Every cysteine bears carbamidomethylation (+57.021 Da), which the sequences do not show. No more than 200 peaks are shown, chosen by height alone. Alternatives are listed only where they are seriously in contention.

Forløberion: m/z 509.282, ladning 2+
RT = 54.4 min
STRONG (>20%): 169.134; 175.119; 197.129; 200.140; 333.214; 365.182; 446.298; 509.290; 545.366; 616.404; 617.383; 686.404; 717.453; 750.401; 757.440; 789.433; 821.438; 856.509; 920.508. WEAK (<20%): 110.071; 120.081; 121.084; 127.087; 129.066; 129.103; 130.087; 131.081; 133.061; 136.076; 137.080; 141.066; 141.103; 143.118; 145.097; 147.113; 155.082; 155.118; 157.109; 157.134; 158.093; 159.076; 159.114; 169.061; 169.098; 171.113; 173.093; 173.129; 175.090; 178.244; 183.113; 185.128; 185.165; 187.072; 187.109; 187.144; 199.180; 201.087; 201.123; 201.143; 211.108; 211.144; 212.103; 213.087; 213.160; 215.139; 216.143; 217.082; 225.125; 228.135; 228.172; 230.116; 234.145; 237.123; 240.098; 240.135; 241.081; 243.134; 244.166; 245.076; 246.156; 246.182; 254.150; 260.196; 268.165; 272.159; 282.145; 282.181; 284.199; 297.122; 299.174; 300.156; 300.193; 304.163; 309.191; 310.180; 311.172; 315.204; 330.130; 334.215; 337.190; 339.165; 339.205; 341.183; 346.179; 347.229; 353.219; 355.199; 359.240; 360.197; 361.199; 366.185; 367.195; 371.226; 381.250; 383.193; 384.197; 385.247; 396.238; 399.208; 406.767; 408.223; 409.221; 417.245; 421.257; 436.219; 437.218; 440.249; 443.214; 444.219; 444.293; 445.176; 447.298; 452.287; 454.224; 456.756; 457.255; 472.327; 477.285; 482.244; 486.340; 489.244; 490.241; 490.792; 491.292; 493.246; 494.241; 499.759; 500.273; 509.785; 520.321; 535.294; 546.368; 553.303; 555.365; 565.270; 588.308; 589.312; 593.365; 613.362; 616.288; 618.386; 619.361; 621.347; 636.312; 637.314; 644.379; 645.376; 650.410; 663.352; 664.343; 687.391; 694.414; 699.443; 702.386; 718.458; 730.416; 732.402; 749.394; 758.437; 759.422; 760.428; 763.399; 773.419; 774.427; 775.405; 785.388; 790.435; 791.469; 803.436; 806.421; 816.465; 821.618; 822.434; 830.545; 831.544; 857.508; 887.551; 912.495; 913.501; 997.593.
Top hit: PVAMM[+15.9949]LLAR
Confidence: 0.98
Could also be: none
Molecular formula: C44H80N12O11S2
Monoisotopic mass: 1016.5511 Da
Taxon: Moorella thermoacetica
Residues whose order the peaks leave open: none
What each peak is: 157.11 = y1-H2O | 158.09 = y1-NH3 | 169.13 = a2 | 175.12 = y1 | 197.13 = b2 | 246.16 = y2 | 268.17 = b3 | 310.18 = y5²⁺ | 359.24 = y3 | 367.20 = y6-NH3²⁺ | 399.21 = b4 | 472.33 = y4 | 477.29 = p-CH4SO²⁺ | 482.24 = b5-CH4SO | 500.27 = p-H2O²⁺ | 555.37 = y5-CH4SO | 619.36 = y5 | 686.40 = y6-CH4SO | 750.40 = y6 | 757.44 = y7-CH4SO | 758.44 = y7-CH4SO iso1 | 821.44 = y7 | 822.43 = y7 iso1 | 856.51 = y8-CH4SO | 857.51 = y8-CH4SO iso1 | 920.51 = y8

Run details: The origin of the sample is Moorella thermoacetica ATCC 39073. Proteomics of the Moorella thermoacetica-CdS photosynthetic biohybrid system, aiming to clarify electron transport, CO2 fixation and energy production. Recorded for this sample: strain: ATCC 39073. Cleaved with trypsin. Mass spectrometer Orbitrap Fusion Lumos, fragmentation HCD.